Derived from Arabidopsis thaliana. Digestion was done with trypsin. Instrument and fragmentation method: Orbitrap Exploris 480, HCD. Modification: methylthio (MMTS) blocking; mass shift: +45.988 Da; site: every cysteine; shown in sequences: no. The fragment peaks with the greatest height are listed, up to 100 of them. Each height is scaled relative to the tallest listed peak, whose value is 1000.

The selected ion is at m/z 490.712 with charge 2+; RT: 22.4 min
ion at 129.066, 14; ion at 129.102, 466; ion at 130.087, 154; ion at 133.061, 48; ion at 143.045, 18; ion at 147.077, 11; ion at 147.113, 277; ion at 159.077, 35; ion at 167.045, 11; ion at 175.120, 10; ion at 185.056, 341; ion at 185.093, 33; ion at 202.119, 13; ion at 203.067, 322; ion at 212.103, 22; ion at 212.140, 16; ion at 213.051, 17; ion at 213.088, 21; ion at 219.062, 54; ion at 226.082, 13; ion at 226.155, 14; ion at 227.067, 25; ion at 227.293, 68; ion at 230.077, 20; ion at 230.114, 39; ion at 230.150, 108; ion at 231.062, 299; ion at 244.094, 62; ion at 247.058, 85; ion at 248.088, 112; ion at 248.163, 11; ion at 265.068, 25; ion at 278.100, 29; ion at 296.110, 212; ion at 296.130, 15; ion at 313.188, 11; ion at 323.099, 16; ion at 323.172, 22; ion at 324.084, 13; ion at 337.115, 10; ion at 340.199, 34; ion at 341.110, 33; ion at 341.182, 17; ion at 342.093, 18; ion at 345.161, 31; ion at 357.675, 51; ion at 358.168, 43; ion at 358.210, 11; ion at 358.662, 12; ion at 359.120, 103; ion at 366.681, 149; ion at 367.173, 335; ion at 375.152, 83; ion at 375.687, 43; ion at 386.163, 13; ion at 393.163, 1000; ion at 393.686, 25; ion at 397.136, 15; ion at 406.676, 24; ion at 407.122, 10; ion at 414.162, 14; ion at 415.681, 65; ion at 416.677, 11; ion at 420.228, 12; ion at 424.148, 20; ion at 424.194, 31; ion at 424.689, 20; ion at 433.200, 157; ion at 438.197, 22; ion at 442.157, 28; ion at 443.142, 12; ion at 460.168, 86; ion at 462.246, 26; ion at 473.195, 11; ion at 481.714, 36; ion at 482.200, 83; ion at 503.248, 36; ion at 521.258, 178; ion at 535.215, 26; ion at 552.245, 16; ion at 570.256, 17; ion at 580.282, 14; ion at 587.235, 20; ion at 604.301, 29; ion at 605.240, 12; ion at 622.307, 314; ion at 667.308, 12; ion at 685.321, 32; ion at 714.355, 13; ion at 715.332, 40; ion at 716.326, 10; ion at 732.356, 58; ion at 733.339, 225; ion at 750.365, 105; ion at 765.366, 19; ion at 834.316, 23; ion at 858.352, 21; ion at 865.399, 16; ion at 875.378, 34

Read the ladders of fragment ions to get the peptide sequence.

The neutral mass calculated from the precursor m/z 490.712 and charge 2+ is 979.409 Da.

y series | from C-terminus | start H2O + H+ (19.018):
y1 147.113: +128.095 = K
y2 296.110: +148.997 = C(+45.99)
y3 393.163: +97.053 = P
y4 521.258: +128.095 = K
y5 622.307: +101.049 = T
y6 750.365: +128.058 = Q
y7 865.399: +115.034 = D
Last y ion to whole peptide (MH+): 115.02 = D

For the b series, read from the N-terminus and start from a proton (1.007):
b2 231.062: +230.055 = a mass that would fit D + D
b3 359.120: +128.058 = Q
b4 460.168: +101.048 = T
b6 685.321: +225.153 = a mass that would fit K + P
b7 834.316: +148.995 = C(+45.99)
MH+ less water exceeds the last b ion by 128.09, corresponding to K

Matched to DDQTKPCK, 979.410 Da calc.

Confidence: 99%
Peak labels:
mz,ion
129.102,y1-H2O
130.087,y1-NH3
147.113,y1
202.119,internal QT-CO
203.067,a2
212.103,internal QT-H2O
212.140,internal TK-H2O
213.051,b2-H2O
219.062,internal PC-CO
226.155,internal KP
230.114,internal QT
230.150,internal TK
231.062,b2
244.094,internal DQ
247.058,internal PC
278.100,y2-H2O
296.110,y2
340.199,internal QTK-H2O
341.110,b3-H2O
342.093,b3-NH3
358.210,internal QTK
359.120,b3
366.681,y6-H2O²⁺
367.173,y6-NH3²⁺
375.152,y3-H2O
375.687,y6²⁺
393.163,y3
424.194,y7-H2O²⁺
424.689,y7-NH3²⁺
433.200,y7²⁺
442.157,b4-H2O
443.142,b4-NH3
460.168,b4
482.200,precursor-NH3²⁺
503.248,y4-H2O
521.258,y4
570.256,b5-H2O
604.301,y5-H2O
622.307,y5
667.308,b6-H2O
685.321,b6
732.356,y6-H2O
733.339,y6-NH3
750.365,y6
834.316,b7
865.399,y7